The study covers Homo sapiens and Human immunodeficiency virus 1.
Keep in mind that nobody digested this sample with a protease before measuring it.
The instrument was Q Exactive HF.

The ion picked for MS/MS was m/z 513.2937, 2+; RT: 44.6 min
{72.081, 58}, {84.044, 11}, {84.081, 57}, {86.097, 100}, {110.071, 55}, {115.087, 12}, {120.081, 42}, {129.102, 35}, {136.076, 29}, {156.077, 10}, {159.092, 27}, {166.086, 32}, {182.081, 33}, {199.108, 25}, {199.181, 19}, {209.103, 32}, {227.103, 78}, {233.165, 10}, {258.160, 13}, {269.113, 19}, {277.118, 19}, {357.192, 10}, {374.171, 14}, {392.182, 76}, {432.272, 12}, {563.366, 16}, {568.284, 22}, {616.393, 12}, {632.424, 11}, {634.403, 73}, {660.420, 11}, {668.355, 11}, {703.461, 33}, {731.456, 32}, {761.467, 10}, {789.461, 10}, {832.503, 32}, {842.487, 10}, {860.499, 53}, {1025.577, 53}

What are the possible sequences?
{"HAKLLAPEF": "very high, 99%"}

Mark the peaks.
| m/z | ion |
|---|---|
| 166.086 | y1 |
| 392.182 | y3 |
| 209.103 | b2 |
| 563.366 | b5 |
| 634.403 | b6 |
| 731.456 | b7 |
| 860.499 | b8 |
| 277.118 | y2-H2O |
| 374.171 | y3-H2O |
| 432.272 | b4-H2O |
| 616.393 | b6-H2O |
| 842.487 | b8-H2O |
| 703.461 | a7 |
| 832.503 | a8 |
| 1025.577 | p |
| 199.108 | internal-PE-CO |
| 227.103 | internal-PE |
| 84.044 | Imm-E-H2O |
| 84.081 | Imm-K-NH3 |
| 86.097 | Imm-L/I |
| 110.071 | Imm-H |
| 120.081 | Imm-F |

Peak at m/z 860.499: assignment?
m/z 860.499 = b8; the first 8 residues (HAKLLAPE), charge 1+.

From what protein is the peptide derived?
tRNA-uridine aminocarboxypropyltransferase 1 (DTWD1, Q8N5C7, Homo sapiens), residues 110 to 118.

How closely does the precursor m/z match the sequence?
m/z calculated: 513.2926. Resulting error: +2.2 ppm.

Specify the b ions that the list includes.
b2, b5, b6, b7 and b8.